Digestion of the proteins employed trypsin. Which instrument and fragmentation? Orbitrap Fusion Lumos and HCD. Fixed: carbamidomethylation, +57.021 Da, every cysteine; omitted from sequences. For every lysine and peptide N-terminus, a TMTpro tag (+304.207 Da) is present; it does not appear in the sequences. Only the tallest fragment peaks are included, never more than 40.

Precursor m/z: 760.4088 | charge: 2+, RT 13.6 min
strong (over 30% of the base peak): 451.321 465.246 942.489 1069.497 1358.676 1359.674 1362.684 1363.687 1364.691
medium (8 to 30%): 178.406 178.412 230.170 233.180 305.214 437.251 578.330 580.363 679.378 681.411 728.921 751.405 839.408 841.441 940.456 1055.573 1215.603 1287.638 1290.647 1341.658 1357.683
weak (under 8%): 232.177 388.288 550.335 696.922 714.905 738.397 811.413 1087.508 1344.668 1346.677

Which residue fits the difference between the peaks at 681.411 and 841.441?
The gap amounts to 160.030; the matching residue is cysteine (C) with carbamidomethylation at residue mass 160.031.

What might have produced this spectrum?
  CLTCTEK [99%]

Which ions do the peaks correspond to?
[(465.246, "b1"), (451.321, "y1"), (1069.497, "b6"), (942.489, "y5"), (841.441, "y4"), (1055.573, "y6"), (578.330, "b2"), (679.378, "b3"), (681.411, "y3"), (580.363, "y2"), (305.214, "cleaved tag"), (839.408, "b4"), (940.456, "b5"), (751.405, "prec-H2O++"), (437.251, "a1"), (550.335, "a2"), (811.413, "a4")]

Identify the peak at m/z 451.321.
The identity of the m/z 451.321 peak is y1: the last residue (K), charge 1+.